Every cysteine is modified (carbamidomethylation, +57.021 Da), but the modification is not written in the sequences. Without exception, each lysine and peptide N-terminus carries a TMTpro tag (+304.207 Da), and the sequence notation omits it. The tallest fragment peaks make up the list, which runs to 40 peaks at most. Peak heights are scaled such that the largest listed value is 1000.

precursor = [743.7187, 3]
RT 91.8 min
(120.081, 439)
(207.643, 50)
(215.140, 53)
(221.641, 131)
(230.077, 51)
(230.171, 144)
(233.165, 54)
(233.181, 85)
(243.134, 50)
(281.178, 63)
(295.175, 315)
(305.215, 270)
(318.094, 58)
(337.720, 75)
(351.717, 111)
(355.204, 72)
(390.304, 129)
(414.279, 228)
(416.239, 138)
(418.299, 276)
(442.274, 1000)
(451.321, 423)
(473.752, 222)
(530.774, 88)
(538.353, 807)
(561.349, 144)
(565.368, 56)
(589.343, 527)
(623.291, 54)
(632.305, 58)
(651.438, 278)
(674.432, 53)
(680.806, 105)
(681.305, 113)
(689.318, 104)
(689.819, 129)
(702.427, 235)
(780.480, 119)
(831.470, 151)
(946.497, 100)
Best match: HFLEDNSDDAELSK with an M+1 precursor
Confidence in the match: probable, 90%
PTMs: only the fixed ones | Formula: C84[13C]14H152N20[15N]4O34 | Calculated mass: 2227.1254 Da | Matched intensity: 86%
Peak identities: 120.081 (imm(F)), 215.140 (internal LE-28), 221.641 (b1^2), 230.077 (internal DN), 243.134 (internal LE), 295.175 (b2^2), 305.215 (intact tag), 318.094 (internal SDD), 351.717 (b3^2), 414.279 (a1), 416.239 (b4^2), 442.274 (b1), 451.321 (y1), 473.752 (b5^2), 530.774 (b6^2), 538.353 (y2), 561.349 (a2), 589.343 (b2), 623.291 (b8-17^2), 651.438 (y3), 674.432 (a3), 680.806 (b9-17^2), 681.305 (b9-17^2 13C), 689.318 (b9^2), 689.819 (b9^2 13C), 702.427 (b3), 780.480 (y4), 831.470 (b4), 946.497 (b5)

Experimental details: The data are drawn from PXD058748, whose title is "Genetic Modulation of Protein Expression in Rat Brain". Derived from Rattus norvegicus. Experimental condition: material: whole brain. The protein sample was treated with trypsin for digestion. Fragment spectra were generated by HCD and measured on Orbitrap Fusion.